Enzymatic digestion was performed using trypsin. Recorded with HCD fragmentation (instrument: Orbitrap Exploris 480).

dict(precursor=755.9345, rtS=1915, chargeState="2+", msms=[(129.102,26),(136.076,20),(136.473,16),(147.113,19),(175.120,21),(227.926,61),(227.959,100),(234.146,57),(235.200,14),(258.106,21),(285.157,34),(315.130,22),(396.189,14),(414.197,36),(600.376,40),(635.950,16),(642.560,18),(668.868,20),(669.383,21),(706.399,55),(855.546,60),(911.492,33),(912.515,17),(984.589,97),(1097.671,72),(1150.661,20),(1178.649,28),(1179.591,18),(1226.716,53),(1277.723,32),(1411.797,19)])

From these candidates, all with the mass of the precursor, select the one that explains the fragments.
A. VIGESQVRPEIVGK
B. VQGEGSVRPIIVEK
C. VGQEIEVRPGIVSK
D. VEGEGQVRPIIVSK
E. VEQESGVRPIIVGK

C, peptide VGQEIEVRPGIVSK. Matching the b and y ions to the spectrum gives 3 for A, 7 for B, 14 for C, 6 for D and 3 for E.

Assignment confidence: 99%
Peak labels: a2 at 129.102, y1 at 147.113, y2 at 234.146, b3 at 285.157, internal GQE at 315.130, b4-H2O at 396.189, b4 at 414.197, y6 at 600.376, y12-NH3++ at 669.383, y13++ at 706.399, y8 at 855.546, b8 at 911.492, y9 at 984.589, y10 at 1097.671, a11 at 1150.661, b11 at 1178.649, y11 at 1226.716, b12 at 1277.723, y13 at 1411.797